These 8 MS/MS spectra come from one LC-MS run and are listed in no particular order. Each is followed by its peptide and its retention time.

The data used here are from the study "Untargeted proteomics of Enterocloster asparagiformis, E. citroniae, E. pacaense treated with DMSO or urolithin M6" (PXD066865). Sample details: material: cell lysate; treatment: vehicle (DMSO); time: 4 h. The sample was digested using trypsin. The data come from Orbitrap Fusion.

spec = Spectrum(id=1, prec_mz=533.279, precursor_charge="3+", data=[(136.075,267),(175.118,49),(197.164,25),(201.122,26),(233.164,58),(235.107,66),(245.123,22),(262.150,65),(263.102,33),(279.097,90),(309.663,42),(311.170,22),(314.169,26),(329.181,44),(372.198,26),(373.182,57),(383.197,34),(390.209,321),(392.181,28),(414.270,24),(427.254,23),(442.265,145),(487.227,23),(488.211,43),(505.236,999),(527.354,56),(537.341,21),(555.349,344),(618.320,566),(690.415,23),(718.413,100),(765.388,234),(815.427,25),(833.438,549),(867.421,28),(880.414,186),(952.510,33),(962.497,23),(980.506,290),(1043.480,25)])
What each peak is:
y1+ +R 175.12
y2+ +S 262.15
y3+ +Q 390.21
y4+ +D 505.24
y5+ +L 618.32
y5++ 309.66
y6+ +F 765.39
y6++ 383.20
y7+ +D 880.41
y8+ +Y 1043.48
b3+ +KAE 329.18
b4+ +I 442.27
b5+ +L 555.35
b6+ +Y 718.41
b7+ +D 833.44
b8+ +F 980.51
y2-NH3+ 245.12
y3-H2O+ 372.20
y3-NH3+ 373.18
y4-H2O+ 487.23
y4-NH3+ 488.21
b3-H2O+ 311.17
b5-H2O+ 537.34
b7-H2O+ 815.43
b8-H2O+ 962.50
a4+ 414.27
a5+ 527.35
a6+ 690.42
a8+ 952.51
DF-CO internal 235.11
DF internal 263.10
YD internal 279.10
AEI internal 314.17
LYD internal 392.18
AEIL internal 427.25
Imm-Y 136.08
Potential peptides: {"KAEILYDFLDQSR": "99%"}
Recorded at 109.7 min

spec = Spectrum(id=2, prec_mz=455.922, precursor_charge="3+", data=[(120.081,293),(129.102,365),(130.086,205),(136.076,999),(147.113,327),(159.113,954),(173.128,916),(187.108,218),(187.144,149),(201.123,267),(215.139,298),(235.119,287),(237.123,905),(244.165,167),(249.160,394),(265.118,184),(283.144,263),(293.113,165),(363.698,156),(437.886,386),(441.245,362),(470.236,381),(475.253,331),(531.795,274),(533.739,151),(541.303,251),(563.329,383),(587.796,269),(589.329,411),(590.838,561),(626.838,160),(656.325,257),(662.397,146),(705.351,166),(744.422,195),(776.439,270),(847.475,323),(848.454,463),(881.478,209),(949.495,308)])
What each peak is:
y1+ +K 147.11
y2+ +P 244.17
y4+ +YR 563.33
y5+ +V 662.40
y6+ +N 776.44
y7+ +A 847.48
y10++ +YEL 626.84
y1-H2O+ 129.10
y1-NH3+ 130.09
a2+ 249.16
Imm-Y 136.08
Potential peptides: {"LYELANVYRPK": "99%"}
Recorded at 79.6 min

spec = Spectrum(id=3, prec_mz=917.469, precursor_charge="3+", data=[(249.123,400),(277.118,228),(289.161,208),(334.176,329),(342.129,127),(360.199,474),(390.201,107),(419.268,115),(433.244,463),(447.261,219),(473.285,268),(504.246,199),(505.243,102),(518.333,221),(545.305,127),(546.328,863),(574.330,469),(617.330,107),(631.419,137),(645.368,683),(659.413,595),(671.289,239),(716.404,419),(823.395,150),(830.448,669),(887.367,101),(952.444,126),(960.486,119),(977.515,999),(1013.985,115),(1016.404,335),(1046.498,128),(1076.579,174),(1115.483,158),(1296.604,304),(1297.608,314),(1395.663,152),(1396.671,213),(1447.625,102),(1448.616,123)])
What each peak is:
y2+ +NR 289.16
y3+ +A 360.20
y4+ +I 473.29
y5+ +T 574.33
y6+ +A 645.37
y7+ +A 716.40
y8+ +N 830.45
y9+ +F 977.52
y10+ +V 1076.58
y19++ 1046.50
b3+ +IGY 334.18
b4+ +L 447.26
b5+ +V 546.33
b6+ +I 659.41
y9-NH3+ 960.49
a4+ 419.27
a5+ 518.33
a6+ 631.42
PDE internal 342.13
GYLV internal 433.24
PDELTD internal 671.29
Potential peptides: {"IGYLVIPDELTDSEEVFNAATIANR": "99%"}
Recorded at 150.9 min

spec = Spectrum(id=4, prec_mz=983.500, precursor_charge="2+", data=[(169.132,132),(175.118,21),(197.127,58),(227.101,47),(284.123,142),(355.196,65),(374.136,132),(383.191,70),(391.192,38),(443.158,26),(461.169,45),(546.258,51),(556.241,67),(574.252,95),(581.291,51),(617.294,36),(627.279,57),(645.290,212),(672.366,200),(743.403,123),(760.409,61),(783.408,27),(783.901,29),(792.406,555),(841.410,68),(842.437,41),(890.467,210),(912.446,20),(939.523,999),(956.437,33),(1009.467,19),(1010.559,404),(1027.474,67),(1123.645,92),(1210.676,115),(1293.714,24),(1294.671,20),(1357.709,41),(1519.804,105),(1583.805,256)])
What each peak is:
y1+ +R 175.12
y3+ +SE 391.19
y6+ +PAL 672.37
y7+ +A 743.40
y9+ +PV 939.52
y10+ +A 1010.56
y11+ +L 1123.65
y12+ +S 1210.68
y13+ +M(ox) 1357.71
y15+ +PE 1583.81
y15++ 792.41
y17++ +PV 890.47
b3+ +GEP 284.12
b4+ +V 383.19
b9+ 956.44
b10+ +A 1027.47
y13-CH4SO+ 1293.71
y15-CH4SO+ 1519.80
y15-CH4SO++ 760.41
y15-H2O++ 783.41
y15-NH3++ 783.90
b10-H2O+ 1009.47
a4+ 355.20
PV-CO internal 169.13
PV internal 197.13
EP internal 227.10
PEM(ox) internal 374.14
PEM(ox)S internal 461.17
PEM(ox)SL internal 574.25
PEM(ox)SLA internal 645.29
Potential peptides: {"GEPVPEM(ox)SLAPVAPALSER": "99%"}
Recorded at 98.4 min

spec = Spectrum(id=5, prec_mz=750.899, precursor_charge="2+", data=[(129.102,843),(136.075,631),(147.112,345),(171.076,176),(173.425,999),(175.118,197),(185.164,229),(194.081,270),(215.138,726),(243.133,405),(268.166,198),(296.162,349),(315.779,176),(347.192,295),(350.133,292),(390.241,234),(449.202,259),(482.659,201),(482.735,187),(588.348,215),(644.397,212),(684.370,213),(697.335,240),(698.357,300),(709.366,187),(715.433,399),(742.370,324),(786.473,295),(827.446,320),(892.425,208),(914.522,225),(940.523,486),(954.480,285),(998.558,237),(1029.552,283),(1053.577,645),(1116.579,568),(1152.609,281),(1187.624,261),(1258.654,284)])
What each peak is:
y1+ +K 147.11
y3+ +AE 347.19
y6+ +ALI 644.40
y7+ +A 715.43
y8+ +A 786.47
y9+ +Q 914.52
y10+ +D 1029.55
y11+ +S 1116.58
y12+ +A 1187.62
y13+ +A 1258.65
b2+ +EI 243.13
y1-H2O+ 129.10
b3-H2O+ 296.16
a2+ 215.14
precursor-NH3++ 742.37
Potential peptides: {"EIAASDQAAALIAEK": "99%"}
Recorded at 90.8 min

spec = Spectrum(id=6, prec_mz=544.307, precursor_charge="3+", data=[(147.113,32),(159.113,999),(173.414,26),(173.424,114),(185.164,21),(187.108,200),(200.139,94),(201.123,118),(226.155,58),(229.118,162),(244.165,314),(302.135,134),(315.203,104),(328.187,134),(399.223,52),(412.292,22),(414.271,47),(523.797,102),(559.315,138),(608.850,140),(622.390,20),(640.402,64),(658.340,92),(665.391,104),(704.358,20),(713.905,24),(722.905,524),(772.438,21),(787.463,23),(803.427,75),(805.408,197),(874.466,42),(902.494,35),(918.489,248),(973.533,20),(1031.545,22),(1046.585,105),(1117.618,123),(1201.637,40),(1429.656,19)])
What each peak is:
y1+ +K 147.11
y2+ +P 244.17
y3+ +A 315.20
y4+ +V 414.27
y6+ +DE 658.34
y7+ +F 805.41
y8+ +L 918.49
y9+ +K 1046.59
y9++ 523.80
y10+ +A 1117.62
y10++ 559.32
y11++ +V 608.85
y12++ +L 665.39
y13++ +D 722.91
y14++ +V 772.44
b2+ +SV 187.11
b3+ +D 302.14
y2-H2O+ 226.16
y13-H2O++ 713.91
a2+ 159.11
AK internal 200.14
DL-CO internal 201.12
DL internal 229.12
VDL internal 328.19
DLVA internal 399.22
LVAK internal 412.29
Potential peptides: {"SVDLVAKLFDEVAPK": "99%"}
Recorded at 132.8 min

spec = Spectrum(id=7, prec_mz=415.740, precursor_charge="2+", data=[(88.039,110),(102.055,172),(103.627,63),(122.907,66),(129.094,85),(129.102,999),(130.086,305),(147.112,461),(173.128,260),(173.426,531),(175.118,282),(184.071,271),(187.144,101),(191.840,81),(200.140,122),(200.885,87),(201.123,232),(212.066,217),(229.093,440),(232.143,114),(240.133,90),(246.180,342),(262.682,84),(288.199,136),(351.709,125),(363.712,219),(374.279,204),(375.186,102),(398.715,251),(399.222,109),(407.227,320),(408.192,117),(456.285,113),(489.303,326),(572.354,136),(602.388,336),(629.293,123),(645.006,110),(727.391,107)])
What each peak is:
y1+ +K 147.11
y2+ +V 246.18
y3+ +K 374.28
y4+ +D 489.30
y5+ +I 602.39
b2+ +NN 229.09
y1-H2O+ 129.10
y1-NH3+ 130.09
b2-NH3+ 212.07
precursor-NH3++ 407.23
IDKV internal 456.29
Imm-D 88.04
Potential peptides: {"NNIDKVK": "98%"}
Recorded at 20.2 min

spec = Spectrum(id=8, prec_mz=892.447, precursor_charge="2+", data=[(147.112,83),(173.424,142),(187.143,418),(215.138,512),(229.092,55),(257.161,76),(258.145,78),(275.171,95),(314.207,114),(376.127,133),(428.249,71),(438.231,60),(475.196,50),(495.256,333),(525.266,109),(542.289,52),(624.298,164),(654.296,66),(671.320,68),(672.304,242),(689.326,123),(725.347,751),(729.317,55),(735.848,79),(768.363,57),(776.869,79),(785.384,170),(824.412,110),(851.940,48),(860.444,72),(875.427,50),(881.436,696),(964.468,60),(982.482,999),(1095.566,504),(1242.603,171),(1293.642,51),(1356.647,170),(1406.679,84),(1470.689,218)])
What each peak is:
y1+ +K 147.11
y2+ +Q 275.17
y3+ +Y 438.23
y4+ +G 495.26
y5+ +E 624.30
y6+ +T 725.35
y7+ +V 824.41
y8+ +G 881.44
y9+ +T 982.48
y10+ +I 1095.57
y11+ +M(ox) 1242.60
y12+ +N 1356.65
y13+ +N 1470.69
y13++ 735.85
y14++ +V 785.38
b2+ +TL 215.14
b3+ +V 314.21
b4+ +N 428.25
b5+ +N 542.29
b6+ +M(ox) 689.33
y2-H2O+ 257.16
y2-NH3+ 258.15
y9-H2O+ 964.47
y14-NH3++ 776.87
b5-NH3+ 525.27
b6-H2O+ 671.32
b6-NH3+ 672.30
a2+ 187.14
precursor-CH4SO++ 860.44
NN internal 229.09
NNM(ox) internal 376.13
VNNM(ox) internal 475.20
Potential peptides: {"TLVNNM(ox)ITGVTEGYQK": "99%"}
Recorded at 82.6 min